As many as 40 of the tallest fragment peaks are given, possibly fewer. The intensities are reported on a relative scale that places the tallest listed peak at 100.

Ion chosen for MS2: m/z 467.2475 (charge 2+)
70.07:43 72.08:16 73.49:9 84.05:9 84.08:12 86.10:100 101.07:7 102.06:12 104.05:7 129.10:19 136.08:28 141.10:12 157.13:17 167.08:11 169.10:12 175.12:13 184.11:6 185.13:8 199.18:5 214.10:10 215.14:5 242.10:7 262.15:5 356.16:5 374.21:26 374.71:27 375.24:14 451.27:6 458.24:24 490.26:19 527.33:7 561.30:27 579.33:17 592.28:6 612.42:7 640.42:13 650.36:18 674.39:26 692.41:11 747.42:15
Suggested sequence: QMLADISR
Assignment confidence: 99%
PTMs: none | Theoretical neutral mass: 932.4750 Da | Cleavages seen: 6 of 7 | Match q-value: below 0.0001 | Species: Mus musculus | Observed mass: 932.480 Da | Order taken from the database: Q1-M2
Labelled peaks:
y1 +R: 175.12
y2 +S: 262.15
y3 +I: 375.24
y4 +D: 490.26
y5 +A: 561.30
y6 +L: 674.39
b2-H2O: 242.10
b3-NH3: 356.16
a1: 101.07
precursor-H2O++: 458.24
imm. Q-NH3: 84.05
imm. L/I: 86.10
imm. M: 104.05

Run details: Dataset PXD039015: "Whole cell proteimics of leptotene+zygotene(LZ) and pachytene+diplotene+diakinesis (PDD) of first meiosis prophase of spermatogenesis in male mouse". The sample derives from Mus musculus. The peptides come from proteins digested with trypsin. Which instrument and fragmentation? Q Exactive Plus and HCD.